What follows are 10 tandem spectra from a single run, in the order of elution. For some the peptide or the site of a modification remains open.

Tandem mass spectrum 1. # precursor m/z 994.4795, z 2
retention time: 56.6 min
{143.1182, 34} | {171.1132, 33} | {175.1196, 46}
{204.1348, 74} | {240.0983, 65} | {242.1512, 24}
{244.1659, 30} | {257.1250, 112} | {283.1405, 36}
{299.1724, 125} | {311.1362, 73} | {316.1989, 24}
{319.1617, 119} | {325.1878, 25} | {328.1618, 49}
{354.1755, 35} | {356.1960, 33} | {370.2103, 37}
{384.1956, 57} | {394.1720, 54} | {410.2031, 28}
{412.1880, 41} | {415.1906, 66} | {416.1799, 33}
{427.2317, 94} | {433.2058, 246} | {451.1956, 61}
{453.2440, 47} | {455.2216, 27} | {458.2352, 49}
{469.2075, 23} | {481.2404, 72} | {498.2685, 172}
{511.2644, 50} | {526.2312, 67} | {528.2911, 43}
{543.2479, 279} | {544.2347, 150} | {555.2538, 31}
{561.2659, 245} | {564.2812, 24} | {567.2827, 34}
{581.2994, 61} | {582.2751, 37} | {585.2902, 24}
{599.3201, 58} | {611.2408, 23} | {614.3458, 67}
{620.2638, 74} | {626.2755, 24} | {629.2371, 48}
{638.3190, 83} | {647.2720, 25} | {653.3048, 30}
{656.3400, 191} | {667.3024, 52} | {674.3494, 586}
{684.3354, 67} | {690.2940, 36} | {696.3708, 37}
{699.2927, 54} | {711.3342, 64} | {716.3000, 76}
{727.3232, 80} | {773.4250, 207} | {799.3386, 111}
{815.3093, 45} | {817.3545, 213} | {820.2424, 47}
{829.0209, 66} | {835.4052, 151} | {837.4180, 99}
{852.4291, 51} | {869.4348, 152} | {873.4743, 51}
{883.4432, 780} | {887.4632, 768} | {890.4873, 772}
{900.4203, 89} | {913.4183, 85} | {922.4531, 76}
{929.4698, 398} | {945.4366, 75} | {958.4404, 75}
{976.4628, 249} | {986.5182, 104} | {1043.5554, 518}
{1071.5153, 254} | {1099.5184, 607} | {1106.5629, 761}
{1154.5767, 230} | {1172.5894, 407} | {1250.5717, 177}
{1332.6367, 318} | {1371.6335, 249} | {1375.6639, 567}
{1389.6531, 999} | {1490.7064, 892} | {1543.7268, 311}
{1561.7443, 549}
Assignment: AVQQATGC(cam)EGVNVLQNN(deam)GK, secure
Ion assignments: [(1389.6531, "y13"), (1490.7064, "y14"), (887.4632, "y8"), (674.3494, "y6"), (1561.7443, "y15"), (1043.5554, "y10"), (1172.5894, "y11"), (1332.6367, "y12"), (1543.7268, "y15-H2O"), (1371.6335, "y13-H2O"), (433.2058, "y4"), (561.2659, "y5"), (1154.5767, "y11-H2O"), (773.4250, "y7"), (656.3400, "b7"), (498.2685, "b5"), (544.2347, "y5-NH3"), (299.1724, "b3"), (319.1617, "y3"), (257.1250, "internal QQ"), (799.3386, "b8-NH3"), (986.5182, "y9"), (427.2317, "b4"), (900.4203, "y17-H2O²⁺"), (638.3190, "b7-H2O"), (204.1348, "y2"), (481.2404, "b5-NH3"), (581.2994, "b6-H2O"), (599.3201, "b6"), (328.1618, "internal QQA"), (370.2103, "internal GVNV"), (143.1182, "a2"), (171.1132, "b2"), (356.1960, "internal VQQ"), (416.1799, "y4-NH3"), (410.2031, "b4-NH3"), (242.1512, "internal LQ")]

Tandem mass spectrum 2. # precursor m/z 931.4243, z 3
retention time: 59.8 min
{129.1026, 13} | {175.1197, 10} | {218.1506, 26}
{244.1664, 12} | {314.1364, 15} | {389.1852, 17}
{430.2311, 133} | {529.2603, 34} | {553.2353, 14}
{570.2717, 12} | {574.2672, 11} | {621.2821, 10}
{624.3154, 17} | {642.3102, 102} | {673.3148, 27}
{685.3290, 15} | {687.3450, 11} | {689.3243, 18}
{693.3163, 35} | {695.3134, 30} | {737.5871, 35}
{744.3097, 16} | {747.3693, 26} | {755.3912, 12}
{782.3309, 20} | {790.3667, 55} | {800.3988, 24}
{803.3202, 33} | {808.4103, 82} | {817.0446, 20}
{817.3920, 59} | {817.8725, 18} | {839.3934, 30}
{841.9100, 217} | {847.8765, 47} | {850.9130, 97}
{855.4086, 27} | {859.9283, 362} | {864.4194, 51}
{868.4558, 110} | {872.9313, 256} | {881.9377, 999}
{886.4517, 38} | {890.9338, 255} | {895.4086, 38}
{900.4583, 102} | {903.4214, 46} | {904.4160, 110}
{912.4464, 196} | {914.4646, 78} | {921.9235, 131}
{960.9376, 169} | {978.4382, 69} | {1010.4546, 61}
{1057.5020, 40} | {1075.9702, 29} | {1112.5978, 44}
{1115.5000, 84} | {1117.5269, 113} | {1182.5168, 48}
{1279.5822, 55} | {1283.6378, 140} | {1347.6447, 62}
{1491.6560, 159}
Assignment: IDDPTDSKPEDW(diox)DKPEHIPDPDAK, outside chance
Ion assignments: [(960.9376, "y16²⁺"), (430.2311, "y4"), (642.3102, "y6"), (1115.5000, "b19-H2O²⁺"), (790.3667, "y13²⁺"), (847.8765, "y14²⁺"), (1075.9702, "b18²⁺"), (218.1506, "y2"), (817.0446, "y21³⁺"), (744.3097, "b7"), (129.1026, "y1-H2O"), (755.3912, "y7")]

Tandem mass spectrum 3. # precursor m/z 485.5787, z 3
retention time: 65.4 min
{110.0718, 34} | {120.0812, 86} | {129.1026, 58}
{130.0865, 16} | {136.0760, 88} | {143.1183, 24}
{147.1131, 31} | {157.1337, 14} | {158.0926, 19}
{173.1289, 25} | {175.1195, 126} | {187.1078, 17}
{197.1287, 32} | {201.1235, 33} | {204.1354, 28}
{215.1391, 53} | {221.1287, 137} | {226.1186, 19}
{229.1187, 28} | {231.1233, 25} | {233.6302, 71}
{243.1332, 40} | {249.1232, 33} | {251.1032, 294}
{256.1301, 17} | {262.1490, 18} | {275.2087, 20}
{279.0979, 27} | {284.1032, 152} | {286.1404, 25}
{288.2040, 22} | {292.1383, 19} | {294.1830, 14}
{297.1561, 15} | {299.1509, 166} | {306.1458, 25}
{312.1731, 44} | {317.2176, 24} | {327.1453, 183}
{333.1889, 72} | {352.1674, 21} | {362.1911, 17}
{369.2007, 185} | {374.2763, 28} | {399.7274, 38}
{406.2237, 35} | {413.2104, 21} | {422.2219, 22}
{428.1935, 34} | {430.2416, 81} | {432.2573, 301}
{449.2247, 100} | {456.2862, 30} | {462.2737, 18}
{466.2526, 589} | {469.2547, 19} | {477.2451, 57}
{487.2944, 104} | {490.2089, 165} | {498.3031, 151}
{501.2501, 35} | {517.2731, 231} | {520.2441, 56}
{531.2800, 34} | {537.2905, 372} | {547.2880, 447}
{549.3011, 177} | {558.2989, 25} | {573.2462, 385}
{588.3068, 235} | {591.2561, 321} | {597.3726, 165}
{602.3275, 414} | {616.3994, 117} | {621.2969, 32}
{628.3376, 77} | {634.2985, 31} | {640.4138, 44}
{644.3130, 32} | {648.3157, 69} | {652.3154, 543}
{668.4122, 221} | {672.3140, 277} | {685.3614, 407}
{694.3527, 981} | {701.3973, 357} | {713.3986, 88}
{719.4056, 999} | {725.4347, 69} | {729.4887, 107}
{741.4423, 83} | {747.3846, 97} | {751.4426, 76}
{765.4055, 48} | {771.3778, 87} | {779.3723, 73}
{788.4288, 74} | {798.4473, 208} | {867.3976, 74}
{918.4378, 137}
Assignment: (+26)-YHYTVIDAPGHR, probable
Ion assignments: [(466.2526, "y4"), (652.3154, "y6"), (573.2462, "b4-H2O"), (537.2905, "y5"), (591.2561, "b4"), (672.3140, "b5-H2O"), (369.2007, "y3"), (327.1453, "b2"), (299.1509, "a2"), (490.2089, "b3"), (918.4378, "b7"), (175.1195, "y1"), (449.2247, "y4-NH3"), (747.3846, "y7-H2O"), (136.0760, "immonium Y"), (233.6302, "y4²⁺"), (765.4055, "y7"), (501.2501, "internal HYTV"), (110.0718, "immonium H"), (226.1186, "internal APG"), (292.1383, "internal PGH"), (158.0926, "y1-NH3")]

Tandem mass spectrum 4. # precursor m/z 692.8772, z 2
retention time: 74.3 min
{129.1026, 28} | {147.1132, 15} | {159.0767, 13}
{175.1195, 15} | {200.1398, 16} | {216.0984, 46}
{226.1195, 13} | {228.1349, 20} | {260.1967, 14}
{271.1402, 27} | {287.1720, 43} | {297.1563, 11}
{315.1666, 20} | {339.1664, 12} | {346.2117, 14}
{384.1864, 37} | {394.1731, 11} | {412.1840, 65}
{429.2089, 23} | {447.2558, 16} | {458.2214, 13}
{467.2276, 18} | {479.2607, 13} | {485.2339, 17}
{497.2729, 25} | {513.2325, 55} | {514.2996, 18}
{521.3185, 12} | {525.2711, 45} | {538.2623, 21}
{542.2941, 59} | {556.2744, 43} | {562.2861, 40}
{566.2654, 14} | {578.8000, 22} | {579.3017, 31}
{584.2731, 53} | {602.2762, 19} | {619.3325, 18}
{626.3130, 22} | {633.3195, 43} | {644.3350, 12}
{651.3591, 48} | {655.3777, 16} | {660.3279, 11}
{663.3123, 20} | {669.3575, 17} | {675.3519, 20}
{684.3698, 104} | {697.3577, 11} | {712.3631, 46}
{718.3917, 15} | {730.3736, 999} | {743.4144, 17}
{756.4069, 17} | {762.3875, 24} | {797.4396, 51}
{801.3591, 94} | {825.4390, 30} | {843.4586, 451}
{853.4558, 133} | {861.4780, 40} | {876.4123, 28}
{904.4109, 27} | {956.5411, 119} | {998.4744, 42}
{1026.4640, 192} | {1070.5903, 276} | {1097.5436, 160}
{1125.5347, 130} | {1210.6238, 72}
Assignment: SAGVNIIPAS(fo)TGAAK, probable
Ion assignments: [(730.3736, "y8"), (843.4586, "y9"), (1070.5903, "y11"), (956.5411, "y10"), (684.3698, "p-NH3²⁺"), (412.1840, "b5-NH3"), (542.2941, "b6"), (513.2325, "internal PAS(fo)TGA"), (712.3631, "y8-H2O"), (216.0984, "b3"), (525.2711, "b6-NH3"), (287.1720, "a4"), (633.3195, "y7"), (562.2861, "y6"), (129.1026, "y1-H2O"), (271.1402, "internal GVN"), (429.2089, "b5"), (228.1349, "internal NI"), (315.1666, "b4"), (514.2996, "a6"), (200.1398, "y2-H2O"), (655.3777, "b7"), (447.2558, "y5"), (147.1132, "y1"), (346.2117, "y4"), (159.0767, "b2"), (297.1563, "b4-H2O")]

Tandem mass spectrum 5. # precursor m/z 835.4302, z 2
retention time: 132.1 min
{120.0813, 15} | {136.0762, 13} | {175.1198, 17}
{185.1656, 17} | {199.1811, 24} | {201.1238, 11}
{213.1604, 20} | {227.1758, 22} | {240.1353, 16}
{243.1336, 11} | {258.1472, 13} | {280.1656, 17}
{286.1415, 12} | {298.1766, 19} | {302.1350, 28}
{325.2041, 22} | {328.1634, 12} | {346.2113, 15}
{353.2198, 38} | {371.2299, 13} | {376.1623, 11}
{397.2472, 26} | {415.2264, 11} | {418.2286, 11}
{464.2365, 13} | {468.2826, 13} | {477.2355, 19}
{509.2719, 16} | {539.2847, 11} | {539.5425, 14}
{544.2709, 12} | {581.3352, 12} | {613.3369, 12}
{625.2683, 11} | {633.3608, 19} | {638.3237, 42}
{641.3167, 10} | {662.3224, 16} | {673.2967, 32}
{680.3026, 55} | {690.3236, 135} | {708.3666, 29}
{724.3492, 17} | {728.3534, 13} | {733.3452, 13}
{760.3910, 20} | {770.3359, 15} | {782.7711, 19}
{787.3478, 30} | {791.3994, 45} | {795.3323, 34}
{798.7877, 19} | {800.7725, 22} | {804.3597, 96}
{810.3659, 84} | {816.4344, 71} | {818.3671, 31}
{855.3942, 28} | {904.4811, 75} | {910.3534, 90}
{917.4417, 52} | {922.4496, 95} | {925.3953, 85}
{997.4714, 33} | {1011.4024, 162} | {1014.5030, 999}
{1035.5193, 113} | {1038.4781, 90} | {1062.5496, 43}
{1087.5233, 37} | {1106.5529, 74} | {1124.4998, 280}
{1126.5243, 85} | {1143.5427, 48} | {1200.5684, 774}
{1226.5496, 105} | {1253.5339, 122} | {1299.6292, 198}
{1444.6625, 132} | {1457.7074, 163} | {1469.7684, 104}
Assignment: VLGTVGEPINPEAW(diox)R, probable
Ion assignments: [(1014.5030, "y8"), (1200.5684, "y10"), (1299.6292, "y11"), (1457.7074, "y13"), (690.3236, "y5"), (804.3597, "y6"), (1126.5243, "y9-NH3"), (917.4417, "y7"), (1143.5427, "y9"), (353.2198, "b4-H2O"), (997.4714, "y8-NH3"), (673.2967, "y5-NH3"), (787.3478, "y6-NH3"), (213.1604, "b2"), (185.1656, "a2"), (175.1198, "y1"), (240.1353, "internal GTV-H2O"), (371.2299, "b4"), (258.1472, "internal GTV"), (286.1415, "internal VGE"), (201.1238, "internal TV"), (376.1623, "y2-NH3"), (641.3167, "y11-H2O²⁺")]

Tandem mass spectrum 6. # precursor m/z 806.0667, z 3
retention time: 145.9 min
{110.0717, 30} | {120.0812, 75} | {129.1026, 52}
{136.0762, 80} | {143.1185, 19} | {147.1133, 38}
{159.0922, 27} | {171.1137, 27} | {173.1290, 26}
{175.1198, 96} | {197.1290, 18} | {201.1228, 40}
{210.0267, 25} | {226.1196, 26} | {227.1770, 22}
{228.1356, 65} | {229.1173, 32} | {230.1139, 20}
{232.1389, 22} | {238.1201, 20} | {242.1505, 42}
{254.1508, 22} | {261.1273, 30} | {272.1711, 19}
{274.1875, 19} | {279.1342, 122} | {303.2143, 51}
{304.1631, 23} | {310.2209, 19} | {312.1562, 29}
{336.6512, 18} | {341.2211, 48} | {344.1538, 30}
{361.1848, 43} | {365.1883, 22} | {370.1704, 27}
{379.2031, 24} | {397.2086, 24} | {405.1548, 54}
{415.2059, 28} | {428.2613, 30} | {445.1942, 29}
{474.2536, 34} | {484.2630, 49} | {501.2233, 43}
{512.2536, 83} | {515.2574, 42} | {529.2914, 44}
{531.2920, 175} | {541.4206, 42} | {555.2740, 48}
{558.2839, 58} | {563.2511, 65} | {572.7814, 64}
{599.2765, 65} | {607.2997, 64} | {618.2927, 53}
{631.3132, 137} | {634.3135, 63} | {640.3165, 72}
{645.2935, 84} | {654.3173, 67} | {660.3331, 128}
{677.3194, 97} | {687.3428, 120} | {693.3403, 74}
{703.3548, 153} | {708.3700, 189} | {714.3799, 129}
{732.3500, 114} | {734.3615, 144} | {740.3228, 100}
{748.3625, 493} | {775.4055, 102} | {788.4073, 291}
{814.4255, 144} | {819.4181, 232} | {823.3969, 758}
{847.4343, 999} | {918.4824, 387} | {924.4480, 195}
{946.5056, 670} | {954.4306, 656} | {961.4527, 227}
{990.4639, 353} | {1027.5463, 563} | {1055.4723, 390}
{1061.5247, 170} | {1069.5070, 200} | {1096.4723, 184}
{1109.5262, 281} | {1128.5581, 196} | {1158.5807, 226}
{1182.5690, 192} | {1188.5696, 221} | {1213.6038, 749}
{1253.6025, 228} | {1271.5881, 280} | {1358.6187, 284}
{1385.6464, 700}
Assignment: K(cam)DLYGNVVLSGGTTMYEGIGER, uncertain or KD(cam)LYGNVVLSGGTTMYEGIGER, outside chance
Ion assignments (best match): [(847.4343, "b7"), (823.3969, "y7"), (946.5056, "b8"), (954.4306, "y8"), (748.3625, "b6"), (1055.4723, "y9"), (788.4073, "b15-H2O²⁺"), (531.2920, "y5"), (660.3331, "y6"), (175.1198, "y1"), (136.0762, "immonium Y"), (228.1356, "internal GIG"), (634.3135, "b5"), (361.1848, "y3"), (344.1538, "y3-NH3"), (397.2086, "b3-NH3"), (304.1631, "y2")]

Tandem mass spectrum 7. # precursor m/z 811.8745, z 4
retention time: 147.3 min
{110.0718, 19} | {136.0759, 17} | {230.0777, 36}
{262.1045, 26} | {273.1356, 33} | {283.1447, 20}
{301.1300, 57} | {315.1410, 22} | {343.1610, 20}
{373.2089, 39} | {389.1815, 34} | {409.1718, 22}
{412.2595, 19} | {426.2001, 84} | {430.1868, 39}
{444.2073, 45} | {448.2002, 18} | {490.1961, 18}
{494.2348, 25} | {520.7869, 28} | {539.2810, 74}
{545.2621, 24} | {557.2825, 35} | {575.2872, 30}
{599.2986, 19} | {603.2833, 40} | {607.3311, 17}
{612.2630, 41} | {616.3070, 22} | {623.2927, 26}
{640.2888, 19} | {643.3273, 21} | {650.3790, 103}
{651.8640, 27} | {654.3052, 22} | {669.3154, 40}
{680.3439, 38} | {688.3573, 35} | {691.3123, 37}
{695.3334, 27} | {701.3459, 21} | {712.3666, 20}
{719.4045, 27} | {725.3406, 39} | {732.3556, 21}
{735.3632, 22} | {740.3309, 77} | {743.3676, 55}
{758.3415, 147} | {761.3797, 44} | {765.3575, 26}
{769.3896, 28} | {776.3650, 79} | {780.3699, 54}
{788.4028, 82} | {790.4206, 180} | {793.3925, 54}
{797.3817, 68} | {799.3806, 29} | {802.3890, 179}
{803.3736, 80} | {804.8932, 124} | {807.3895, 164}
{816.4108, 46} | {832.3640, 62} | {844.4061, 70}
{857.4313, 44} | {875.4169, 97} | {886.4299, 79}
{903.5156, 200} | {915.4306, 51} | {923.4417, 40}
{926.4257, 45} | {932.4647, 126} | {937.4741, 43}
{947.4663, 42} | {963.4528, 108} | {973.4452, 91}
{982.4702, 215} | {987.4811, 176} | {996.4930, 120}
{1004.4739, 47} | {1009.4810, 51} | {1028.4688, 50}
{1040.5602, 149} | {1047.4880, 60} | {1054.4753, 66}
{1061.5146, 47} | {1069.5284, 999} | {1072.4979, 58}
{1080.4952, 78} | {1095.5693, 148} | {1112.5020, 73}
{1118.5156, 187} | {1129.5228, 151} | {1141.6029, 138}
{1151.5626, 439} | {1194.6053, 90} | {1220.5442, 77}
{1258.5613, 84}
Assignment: DNLTLWTSDLQADQQQQEGGEKPAEQADQ via the M+1 peak, favoured
Ion assignments: [(1129.5228, "y11"), (758.3415, "y7"), (1258.5613, "y12"), (426.2001, "b4-H2O"), (886.4299, "y8"), (740.3309, "y7-H2O"), (539.2810, "b5-H2O"), (1112.5020, "y11-NH3"), (844.4061, "b7"), (1054.4753, "y10-H2O"), (1072.4979, "y10"), (743.3676, "b6"), (1028.4688, "b9-H2O"), (444.2073, "b4"), (230.0777, "b2"), (557.2825, "b5"), (262.1045, "y2"), (343.1610, "b3")]

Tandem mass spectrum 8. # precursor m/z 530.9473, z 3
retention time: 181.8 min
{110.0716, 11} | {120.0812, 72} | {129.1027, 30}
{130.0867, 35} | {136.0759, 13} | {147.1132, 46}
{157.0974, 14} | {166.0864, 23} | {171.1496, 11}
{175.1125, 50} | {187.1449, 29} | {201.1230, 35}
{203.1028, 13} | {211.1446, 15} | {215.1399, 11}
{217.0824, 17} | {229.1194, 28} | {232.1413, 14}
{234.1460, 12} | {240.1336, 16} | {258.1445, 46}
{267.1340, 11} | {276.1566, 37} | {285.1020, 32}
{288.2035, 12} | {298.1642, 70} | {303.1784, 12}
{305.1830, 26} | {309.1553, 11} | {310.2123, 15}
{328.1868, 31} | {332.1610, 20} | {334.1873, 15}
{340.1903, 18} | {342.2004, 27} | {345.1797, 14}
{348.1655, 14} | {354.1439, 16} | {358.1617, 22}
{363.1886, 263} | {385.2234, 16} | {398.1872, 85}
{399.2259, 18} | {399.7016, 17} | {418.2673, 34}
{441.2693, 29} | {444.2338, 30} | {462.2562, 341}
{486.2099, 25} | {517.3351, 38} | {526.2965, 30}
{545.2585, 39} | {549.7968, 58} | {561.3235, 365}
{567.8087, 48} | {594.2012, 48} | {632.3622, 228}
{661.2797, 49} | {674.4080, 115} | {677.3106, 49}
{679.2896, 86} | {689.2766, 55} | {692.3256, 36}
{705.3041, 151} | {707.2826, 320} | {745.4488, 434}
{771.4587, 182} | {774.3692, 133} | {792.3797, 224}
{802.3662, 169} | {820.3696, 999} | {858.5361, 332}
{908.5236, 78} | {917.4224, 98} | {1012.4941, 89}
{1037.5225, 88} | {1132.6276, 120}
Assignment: IDEVPELPLVVSEK plus an aluminium ion in place of three protons (+23.958 Da), site not determined, probable
Ion assignments: [(820.3696, "b7"), (561.3235, "y5"), (462.2562, "y4"), (707.2826, "b6"), (363.1886, "y3"), (792.3797, "a7"), (771.4587, "y7"), (802.3662, "b7-H2O"), (674.4080, "y6"), (917.4224, "b8"), (1012.4941, "b9-H2O"), (679.2896, "a6"), (689.2766, "b6-H2O"), (567.8087, "y10²⁺"), (258.1445, "y2-H2O"), (147.1132, "y1"), (276.1566, "y2"), (201.1230, "a2"), (130.0867, "y1-NH3"), (129.1027, "y1-H2O"), (229.1194, "b2"), (358.1617, "b3"), (217.0824, "internal SE"), (211.1446, "internal LP"), (310.2123, "internal PLV"), (345.1797, "y3-H2O")]

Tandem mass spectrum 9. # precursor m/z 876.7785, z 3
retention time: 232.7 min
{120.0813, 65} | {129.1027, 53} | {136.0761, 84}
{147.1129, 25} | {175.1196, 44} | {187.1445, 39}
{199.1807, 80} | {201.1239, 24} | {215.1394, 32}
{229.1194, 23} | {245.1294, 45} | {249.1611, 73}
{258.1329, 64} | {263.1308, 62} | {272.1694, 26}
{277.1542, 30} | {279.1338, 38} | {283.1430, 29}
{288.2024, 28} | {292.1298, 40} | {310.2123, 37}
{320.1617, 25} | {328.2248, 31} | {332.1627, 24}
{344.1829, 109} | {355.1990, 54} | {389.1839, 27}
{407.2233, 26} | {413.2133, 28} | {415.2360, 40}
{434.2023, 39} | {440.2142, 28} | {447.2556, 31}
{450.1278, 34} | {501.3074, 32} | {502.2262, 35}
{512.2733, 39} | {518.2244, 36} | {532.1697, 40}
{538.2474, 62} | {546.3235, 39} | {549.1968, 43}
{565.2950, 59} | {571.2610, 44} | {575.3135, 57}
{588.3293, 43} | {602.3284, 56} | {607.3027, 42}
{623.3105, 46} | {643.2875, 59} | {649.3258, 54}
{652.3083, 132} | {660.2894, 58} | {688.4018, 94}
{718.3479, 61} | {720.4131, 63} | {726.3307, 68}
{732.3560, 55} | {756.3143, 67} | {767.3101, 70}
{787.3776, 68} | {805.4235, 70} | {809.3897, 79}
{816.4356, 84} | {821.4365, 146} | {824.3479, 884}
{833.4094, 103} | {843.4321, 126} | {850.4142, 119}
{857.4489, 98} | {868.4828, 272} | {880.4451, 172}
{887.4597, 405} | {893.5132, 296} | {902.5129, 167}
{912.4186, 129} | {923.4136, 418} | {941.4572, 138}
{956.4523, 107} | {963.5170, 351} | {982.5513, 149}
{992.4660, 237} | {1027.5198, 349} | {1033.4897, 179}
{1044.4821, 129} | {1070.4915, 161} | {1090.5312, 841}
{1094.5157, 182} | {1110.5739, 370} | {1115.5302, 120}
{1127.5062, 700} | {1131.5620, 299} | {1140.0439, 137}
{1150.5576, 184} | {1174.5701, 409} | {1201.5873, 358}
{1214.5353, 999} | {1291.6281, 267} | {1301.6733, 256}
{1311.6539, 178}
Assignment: VGYNPEKVPFVAISGFVGDNM(diox)VEK, probable
Ion assignments: [(1214.5353, "y11"), (824.3479, "y7"), (1127.5062, "y10"), (923.4136, "y8"), (887.4597, "b8"), (1131.5620, "b10"), (1301.6733, "b12"), (1070.4915, "y9"), (652.3083, "y5"), (136.0761, "immonium Y"), (767.3101, "y6"), (120.0813, "immonium F"), (538.2474, "y4"), (660.2894, "b6"), (355.1990, "internal PEK"), (129.1027, "a2"), (292.1298, "internal SGF"), (415.2360, "internal PFVA"), (434.2023, "b4"), (450.1278, "internal GDNM(diox)"), (320.1617, "b3"), (147.1129, "y1")]

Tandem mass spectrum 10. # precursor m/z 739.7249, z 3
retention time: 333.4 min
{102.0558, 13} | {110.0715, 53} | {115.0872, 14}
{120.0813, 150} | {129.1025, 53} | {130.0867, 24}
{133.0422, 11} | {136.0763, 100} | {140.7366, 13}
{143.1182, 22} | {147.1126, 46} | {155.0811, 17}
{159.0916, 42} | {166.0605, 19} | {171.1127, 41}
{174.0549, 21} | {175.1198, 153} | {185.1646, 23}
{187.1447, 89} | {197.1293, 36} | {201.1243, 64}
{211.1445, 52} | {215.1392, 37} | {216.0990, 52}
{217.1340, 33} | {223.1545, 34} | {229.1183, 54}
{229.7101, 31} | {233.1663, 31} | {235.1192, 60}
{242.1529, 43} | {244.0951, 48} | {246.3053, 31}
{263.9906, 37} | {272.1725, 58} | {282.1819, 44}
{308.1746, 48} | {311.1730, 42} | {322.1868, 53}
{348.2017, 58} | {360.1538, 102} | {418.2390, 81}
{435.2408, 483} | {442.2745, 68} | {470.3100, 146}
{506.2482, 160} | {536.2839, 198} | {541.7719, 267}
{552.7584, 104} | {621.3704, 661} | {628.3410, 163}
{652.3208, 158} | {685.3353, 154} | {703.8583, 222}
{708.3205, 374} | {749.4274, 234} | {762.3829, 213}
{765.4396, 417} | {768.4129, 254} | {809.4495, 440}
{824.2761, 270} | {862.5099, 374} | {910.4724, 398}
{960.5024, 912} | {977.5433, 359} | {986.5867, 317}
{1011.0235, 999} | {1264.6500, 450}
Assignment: VPTTGIIEYPFDLQSVIFR with a sodium ion in place of a proton (+21.982 Da); the site is not settled, uncertain or PVKPRTGGTGPASGGASSSHRPR, outside chance
Ion assignments (best match): [(1011.0235, "y17²⁺"), (960.5024, "y16²⁺"), (621.3704, "y5"), (862.5099, "y7"), (749.4274, "y6"), (703.8583, "y11²⁺"), (175.1198, "y1"), (120.0813, "immonium F"), (136.0763, "immonium Y"), (418.2390, "y3-NH3"), (322.1868, "y2"), (197.1293, "b2"), (102.0558, "immonium E")]

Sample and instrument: The study's record names Homo sapiens and Toxoplasma gondii RH. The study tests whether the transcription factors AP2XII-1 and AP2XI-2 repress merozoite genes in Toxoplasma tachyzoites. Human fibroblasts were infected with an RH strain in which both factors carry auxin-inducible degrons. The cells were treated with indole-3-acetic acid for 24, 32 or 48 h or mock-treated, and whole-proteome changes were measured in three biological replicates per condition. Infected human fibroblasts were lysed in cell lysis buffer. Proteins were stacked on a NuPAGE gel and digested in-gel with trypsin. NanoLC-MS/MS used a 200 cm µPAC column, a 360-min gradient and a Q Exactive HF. Sample conditions: strain: RH AP2XII-1 mAID / AP2XI-2 mAID; material: infected human foreskin fibroblast cells; genotype: AP2XII-1 and AP2XI-2 conditional double knockdown (auxin-inducible degron); treatment: indole-3-acetic acid (AP2 depletion); time: 48 h; medium: DMEM with 10% fetal bovine serum. The protein sample was treated with trypsin for digestion. Measurements were performed with Q Exactive HF as the instrument.